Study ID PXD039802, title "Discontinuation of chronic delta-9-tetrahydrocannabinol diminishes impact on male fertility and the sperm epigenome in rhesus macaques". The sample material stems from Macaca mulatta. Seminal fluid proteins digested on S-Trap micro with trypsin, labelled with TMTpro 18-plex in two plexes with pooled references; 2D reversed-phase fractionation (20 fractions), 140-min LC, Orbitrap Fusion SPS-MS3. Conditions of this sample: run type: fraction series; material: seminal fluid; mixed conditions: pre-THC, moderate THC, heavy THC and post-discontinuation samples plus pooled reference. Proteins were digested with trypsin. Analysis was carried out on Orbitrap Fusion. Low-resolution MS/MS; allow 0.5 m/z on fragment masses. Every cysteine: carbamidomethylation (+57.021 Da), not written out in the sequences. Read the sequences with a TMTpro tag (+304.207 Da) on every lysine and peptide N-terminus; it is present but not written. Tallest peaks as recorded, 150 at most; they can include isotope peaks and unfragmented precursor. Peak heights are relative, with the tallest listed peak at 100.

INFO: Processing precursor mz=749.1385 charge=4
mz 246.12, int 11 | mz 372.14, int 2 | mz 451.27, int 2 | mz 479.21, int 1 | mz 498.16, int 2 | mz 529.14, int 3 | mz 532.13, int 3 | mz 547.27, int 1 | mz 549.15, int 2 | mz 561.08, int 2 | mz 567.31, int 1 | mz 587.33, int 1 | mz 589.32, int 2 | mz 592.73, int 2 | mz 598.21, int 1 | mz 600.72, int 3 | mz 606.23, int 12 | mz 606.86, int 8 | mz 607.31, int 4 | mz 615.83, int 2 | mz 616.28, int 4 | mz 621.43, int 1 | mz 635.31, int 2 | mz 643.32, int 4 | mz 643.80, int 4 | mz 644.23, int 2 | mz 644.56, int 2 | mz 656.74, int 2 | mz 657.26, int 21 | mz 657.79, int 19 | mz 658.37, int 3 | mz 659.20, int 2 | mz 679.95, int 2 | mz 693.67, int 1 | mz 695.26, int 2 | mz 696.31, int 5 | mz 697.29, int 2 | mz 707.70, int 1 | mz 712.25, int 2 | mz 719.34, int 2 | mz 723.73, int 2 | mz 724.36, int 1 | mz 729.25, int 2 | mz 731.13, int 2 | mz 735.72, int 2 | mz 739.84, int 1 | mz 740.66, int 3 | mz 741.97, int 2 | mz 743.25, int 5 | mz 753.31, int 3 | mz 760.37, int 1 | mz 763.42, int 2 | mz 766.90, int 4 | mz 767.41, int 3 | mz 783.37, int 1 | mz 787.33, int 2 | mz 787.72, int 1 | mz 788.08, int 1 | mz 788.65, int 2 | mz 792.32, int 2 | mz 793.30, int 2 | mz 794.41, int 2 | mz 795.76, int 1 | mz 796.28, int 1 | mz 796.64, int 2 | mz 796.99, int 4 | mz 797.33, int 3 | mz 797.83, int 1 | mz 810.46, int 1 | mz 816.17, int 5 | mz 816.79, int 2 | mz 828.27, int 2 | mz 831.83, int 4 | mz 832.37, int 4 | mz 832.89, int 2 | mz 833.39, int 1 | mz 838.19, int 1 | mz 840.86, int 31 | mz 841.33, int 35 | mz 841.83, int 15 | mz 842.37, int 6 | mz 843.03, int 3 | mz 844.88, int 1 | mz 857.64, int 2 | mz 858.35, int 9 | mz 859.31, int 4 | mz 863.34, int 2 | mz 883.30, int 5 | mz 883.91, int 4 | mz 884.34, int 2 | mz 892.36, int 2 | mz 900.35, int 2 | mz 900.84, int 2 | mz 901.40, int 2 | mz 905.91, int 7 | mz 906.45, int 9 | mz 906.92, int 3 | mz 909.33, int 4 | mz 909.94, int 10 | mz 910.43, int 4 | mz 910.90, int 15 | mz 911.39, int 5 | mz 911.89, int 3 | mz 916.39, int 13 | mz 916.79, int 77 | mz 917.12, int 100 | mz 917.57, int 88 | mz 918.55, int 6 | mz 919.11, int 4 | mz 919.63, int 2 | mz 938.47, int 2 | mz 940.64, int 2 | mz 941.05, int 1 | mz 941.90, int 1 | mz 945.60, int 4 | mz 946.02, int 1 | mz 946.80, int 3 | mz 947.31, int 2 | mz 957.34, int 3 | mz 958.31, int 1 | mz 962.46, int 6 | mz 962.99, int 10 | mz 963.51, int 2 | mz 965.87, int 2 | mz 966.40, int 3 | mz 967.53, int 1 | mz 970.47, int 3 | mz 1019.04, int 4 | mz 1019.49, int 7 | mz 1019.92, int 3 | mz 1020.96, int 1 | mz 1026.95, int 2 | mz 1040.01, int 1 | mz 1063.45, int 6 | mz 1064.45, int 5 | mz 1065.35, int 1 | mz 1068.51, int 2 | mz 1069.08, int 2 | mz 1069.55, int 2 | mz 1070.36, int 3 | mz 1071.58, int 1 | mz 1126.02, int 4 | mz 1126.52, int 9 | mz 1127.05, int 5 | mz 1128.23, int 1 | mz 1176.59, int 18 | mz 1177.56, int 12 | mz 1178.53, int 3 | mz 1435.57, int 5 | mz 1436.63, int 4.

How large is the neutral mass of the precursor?
From (m/z − 1.00728) × 4 we get 2992.525 Da.

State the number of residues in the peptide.
The peptide has 24 residues.

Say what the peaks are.
246.12	y2 +AR
606.23	y6
743.25	y7 +H
858.35	y8 +D
957.34	y9 +V
840.86	y16^2
909.94	y17^2 +H
696.31	b3 +YVE
753.31	b4 +G
916.39	b5 +Y
1063.45	b6 +F
1176.59	b7 +L
657.79	b8^2 +H
906.45	b13^2
962.99	b14^2 +L
1019.04	b15^2 +L
1068.51	b16^2 +V
1126.52	b17^2 +D
917.12	b22^3
910.90	b22-H2O^3
697.29	b3 iso1
859.31	y8 iso1
958.31	y9 iso1
1177.56	b7 iso1

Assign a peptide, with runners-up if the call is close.
1. YVEGYFLHPTGLELLVDHGSTDAR, firm

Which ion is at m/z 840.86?
You are looking at y16^2 at m/z 840.86, which corresponds to the last 16 residues (PTGLELLVDHGSTDAR), charge 2+.